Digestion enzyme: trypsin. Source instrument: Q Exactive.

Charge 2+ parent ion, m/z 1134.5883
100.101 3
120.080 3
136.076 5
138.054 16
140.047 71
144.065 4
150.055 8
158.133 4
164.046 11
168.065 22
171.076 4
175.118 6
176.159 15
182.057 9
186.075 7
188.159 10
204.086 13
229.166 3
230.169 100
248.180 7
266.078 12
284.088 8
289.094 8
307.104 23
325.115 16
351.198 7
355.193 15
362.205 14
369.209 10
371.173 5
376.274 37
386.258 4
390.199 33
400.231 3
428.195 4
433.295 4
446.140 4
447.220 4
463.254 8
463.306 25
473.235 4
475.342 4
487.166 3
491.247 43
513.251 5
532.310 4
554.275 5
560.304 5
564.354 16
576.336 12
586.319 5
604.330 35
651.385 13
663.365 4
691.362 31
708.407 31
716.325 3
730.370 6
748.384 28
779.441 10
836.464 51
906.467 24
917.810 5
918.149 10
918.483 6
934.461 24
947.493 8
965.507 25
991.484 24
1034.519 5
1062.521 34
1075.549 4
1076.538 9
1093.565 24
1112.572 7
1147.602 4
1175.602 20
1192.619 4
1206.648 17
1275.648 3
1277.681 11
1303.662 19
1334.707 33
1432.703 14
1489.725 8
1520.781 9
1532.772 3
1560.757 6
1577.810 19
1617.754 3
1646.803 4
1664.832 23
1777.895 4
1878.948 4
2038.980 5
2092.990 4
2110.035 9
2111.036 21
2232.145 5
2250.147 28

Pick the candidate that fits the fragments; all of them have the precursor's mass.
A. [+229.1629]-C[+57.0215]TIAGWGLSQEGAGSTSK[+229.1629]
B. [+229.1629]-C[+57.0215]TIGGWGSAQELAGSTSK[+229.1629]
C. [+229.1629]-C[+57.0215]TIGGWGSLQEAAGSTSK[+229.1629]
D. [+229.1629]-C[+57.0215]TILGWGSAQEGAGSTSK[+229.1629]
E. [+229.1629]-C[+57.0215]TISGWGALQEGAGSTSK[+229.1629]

Answer: E
Matched fragment ions of the b and y series: 21 for A, 14 for B, 14 for C, 20 for D and 28 for E.

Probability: 99%
Fragment ions: 230.169 tag ion | 362.205 a1 | 376.274 y1 | 390.199 b1 | 463.254 a2 | 463.306 y2 | 473.235 b2-18 | 491.247 b2 | 564.354 y3 | 576.336 a3 | 586.319 b3-18 | 604.330 b3 | 651.385 y4 | 663.365 a4 | 691.362 b4 | 708.407 y5 | 730.370 b5-18 | 748.384 b5 | 779.441 y6 | 836.464 y7 | 906.467 a6 | 934.461 b6 | 947.493 y8-18 | 965.507 y8 | 991.484 b7 | 1034.519 a8 | 1062.521 b8 | 1075.549 y9-18 | 1076.538 y9-17 | 1093.565 y9 | 1147.602 a9 | 1175.602 b9 | 1206.648 y10 | 1277.681 y11 | 1303.662 b10 | 1334.707 y12 | 1432.703 b11 | 1489.725 b12 | 1520.781 y13 | 1532.772 a13 | 1560.757 b13 | 1577.810 y14 | 1664.832 y15